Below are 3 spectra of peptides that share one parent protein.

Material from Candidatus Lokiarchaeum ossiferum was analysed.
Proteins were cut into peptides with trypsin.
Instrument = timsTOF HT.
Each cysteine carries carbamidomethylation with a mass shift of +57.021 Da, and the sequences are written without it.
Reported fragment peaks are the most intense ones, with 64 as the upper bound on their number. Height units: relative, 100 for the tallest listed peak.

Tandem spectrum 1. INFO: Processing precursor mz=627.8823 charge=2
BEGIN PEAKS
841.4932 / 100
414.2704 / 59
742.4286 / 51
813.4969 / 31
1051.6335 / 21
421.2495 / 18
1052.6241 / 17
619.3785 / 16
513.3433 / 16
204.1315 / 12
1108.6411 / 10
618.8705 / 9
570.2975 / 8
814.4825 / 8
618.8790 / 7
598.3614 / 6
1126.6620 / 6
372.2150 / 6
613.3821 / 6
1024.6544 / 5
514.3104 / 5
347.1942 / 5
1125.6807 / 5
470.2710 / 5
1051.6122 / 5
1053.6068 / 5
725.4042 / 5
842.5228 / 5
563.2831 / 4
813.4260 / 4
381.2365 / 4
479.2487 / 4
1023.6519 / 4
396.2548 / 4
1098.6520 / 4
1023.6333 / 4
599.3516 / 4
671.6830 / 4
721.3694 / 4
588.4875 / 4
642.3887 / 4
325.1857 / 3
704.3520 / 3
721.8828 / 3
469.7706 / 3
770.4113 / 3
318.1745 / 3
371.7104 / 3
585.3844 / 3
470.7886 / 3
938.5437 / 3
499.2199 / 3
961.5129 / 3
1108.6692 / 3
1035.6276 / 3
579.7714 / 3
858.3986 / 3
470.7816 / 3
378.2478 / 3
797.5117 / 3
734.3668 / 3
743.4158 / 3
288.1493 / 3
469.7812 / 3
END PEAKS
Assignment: RPIFVEVPLGK - very high, 99%
Identified fragments: y2 at 204.1315, b6(2+) at 371.7104, y4 at 414.2704, b7(2+) at 421.2495, b8(2+) at 469.7812, y5 at 513.3433, b4 at 514.3104, a5 at 585.3844, b5 at 613.3821, prec-H2O(2+) at 618.8790, prec-NH3(2+) at 619.3785, y6 at 642.3887, b6-NH3 at 725.4042, b6 at 742.4286, a7 at 813.4969, b7 at 841.4932, b8 at 938.5437, a9 at 1023.6333, b9 at 1051.6335, y10 at 1098.6520, b10 at 1108.6411

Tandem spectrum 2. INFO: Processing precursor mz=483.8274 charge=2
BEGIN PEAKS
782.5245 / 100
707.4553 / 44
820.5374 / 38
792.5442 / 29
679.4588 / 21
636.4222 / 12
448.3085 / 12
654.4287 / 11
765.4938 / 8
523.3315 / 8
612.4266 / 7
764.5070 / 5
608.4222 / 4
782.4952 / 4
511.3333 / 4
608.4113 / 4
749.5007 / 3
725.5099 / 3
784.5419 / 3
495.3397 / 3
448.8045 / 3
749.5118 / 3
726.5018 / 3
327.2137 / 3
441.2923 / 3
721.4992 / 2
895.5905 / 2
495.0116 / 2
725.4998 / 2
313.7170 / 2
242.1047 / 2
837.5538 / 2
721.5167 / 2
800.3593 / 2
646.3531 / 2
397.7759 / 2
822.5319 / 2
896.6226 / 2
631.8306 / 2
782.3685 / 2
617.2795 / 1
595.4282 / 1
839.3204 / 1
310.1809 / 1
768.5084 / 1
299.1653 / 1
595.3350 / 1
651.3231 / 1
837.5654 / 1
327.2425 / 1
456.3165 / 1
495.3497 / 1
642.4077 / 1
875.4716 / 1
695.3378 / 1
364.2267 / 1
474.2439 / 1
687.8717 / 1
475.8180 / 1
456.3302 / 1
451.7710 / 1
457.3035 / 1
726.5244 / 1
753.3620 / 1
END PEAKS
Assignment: AIGIRPVIK - very high, 99%
Identified fragments: GIR internal at 327.2137, y8(2+) at 448.3085, y4 at 456.3165, b5 at 511.3333, a7 at 679.4588, b7 at 707.4553, y6 at 725.4998, y7-NH3 at 765.4938, y7 at 782.5245, a8 at 792.5442, b8 at 820.5374

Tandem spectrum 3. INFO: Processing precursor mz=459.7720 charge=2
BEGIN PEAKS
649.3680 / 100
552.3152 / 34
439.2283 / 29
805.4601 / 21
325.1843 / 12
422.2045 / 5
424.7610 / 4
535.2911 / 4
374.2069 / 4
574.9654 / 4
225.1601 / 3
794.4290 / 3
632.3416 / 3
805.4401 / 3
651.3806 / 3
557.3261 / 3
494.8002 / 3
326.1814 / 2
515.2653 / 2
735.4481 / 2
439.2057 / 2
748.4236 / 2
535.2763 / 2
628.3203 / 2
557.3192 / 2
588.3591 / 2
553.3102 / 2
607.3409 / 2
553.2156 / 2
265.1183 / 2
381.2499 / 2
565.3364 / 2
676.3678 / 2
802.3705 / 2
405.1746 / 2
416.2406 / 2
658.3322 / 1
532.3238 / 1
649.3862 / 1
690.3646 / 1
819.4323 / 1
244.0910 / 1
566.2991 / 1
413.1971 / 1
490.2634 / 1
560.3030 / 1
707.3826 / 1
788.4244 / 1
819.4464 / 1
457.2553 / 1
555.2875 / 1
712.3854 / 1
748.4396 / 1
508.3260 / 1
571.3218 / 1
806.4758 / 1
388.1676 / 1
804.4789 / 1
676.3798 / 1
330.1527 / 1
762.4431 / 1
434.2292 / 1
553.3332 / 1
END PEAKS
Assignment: LGVPIYTR - very high, 99%
Identified fragments: YT internal at 265.1183, y5(2+) at 325.1843, PIY internal at 374.2069, y3-NH3 at 422.2045, y3 at 439.2283, y4-NH3 at 535.2911, y4 at 552.3152, y5-NH3 at 632.3416, y5 at 649.3680, y6 at 748.4396, y7-NH3 at 788.4244, y7 at 805.4601

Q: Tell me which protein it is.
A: Ferredoxin--NADP reductase (NEF87_004805, A0ABY6HYA4).

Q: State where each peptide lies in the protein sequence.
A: LGVPIYTR (316-323), AIGIRPVIK (581-589), RPIFVEVPLGK (674-684).

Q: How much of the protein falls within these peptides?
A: Covered: 28 of 694 residues = 4%.